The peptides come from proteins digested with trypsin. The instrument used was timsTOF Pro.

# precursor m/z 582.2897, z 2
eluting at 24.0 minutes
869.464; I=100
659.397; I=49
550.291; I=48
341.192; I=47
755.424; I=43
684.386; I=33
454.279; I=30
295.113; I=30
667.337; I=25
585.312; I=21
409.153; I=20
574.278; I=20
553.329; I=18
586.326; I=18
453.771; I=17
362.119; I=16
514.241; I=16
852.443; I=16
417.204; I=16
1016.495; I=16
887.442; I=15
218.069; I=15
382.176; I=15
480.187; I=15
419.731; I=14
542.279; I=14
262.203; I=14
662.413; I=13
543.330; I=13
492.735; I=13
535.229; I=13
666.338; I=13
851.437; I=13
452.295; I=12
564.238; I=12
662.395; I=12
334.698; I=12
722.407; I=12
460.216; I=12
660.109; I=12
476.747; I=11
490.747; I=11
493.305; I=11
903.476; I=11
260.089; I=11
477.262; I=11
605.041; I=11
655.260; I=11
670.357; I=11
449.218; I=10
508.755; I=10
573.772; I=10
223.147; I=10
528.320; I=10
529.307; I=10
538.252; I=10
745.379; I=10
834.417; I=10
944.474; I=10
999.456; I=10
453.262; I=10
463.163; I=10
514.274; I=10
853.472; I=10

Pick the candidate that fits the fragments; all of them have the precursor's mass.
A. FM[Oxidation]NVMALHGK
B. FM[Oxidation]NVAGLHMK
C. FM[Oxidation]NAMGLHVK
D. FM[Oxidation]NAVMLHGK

Final answer: D, FM[Oxidation]NAVMLHGK. A count of matched b and y ions gives 8 for A, 7 for B, 8 for C and 11 for D.

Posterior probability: 0.99
Assignments:
295.113	b2
341.192	y3
409.153	b3
454.279	y4
463.163	b4-NH3
480.187	b4
508.755	y9^2
550.291	p-CH4SO^2
573.772	p-NH3^2
585.312	y5
684.386	y6
755.424	y7
852.443	y8-NH3
869.464	y8
999.456	b9-H2O
1016.495	y9